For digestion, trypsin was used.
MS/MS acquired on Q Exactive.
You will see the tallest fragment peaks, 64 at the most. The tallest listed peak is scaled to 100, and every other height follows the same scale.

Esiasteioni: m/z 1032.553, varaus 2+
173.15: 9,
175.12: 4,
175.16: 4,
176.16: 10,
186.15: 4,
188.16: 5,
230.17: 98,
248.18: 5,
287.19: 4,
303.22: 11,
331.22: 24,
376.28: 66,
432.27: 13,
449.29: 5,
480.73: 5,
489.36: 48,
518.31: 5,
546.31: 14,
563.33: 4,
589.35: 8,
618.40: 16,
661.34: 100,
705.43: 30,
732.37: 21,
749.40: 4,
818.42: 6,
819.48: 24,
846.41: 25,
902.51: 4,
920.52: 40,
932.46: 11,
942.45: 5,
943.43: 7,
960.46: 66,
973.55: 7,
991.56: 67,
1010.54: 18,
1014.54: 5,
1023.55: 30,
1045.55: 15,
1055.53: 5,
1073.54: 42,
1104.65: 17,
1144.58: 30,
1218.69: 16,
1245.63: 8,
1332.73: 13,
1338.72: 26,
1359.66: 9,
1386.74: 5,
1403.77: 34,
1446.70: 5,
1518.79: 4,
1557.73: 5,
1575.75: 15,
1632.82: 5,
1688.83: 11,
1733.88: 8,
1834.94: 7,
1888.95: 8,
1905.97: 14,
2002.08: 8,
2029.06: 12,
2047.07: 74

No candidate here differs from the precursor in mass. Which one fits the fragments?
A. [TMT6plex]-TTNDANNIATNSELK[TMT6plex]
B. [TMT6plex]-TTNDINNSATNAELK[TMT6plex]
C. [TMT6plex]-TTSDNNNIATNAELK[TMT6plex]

Result: A, [TMT6plex]-TTNDANNIATNSELK[TMT6plex].

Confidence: 99%
Peak identities:
| m/z | ion |
|---|---|
| 376.28 | y1 |
| 489.36 | y2 |
| 618.40 | y3 |
| 705.43 | y4 |
| 819.48 | y5 |
| 920.52 | y6 |
| 991.56 | y7 |
| 1104.65 | y8 |
| 1218.69 | y9 |
| 1332.73 | y10 |
| 1403.77 | y11 |
| 1518.79 | y12 |
| 1733.88 | y14 |
| 331.22 | b1 |
| 432.27 | b2 |
| 546.31 | b3 |
| 661.34 | b4 |
| 732.37 | b5 |
| 846.41 | b6 |
| 960.46 | b7 |
| 1073.54 | b8 |
| 1144.58 | b9 |
| 1245.63 | b10 |
| 1359.66 | b11 |
| 1446.70 | b12 |
| 1575.75 | b13 |
| 1688.83 | b14 |
| 902.51 | y6-18 |
| 973.55 | y7-18 |
| 1386.74 | y11-17 |
| 942.45 | b7-18 |
| 943.43 | b7-17 |
| 1055.53 | b8-18 |
| 1557.73 | b13-18 |
| 303.22 | a1 |
| 518.31 | a3 |
| 818.42 | a6 |
| 932.46 | a7 |
| 1045.55 | a8 |
| 1023.55 | p-18(2+) |
| 230.17 | whole tag |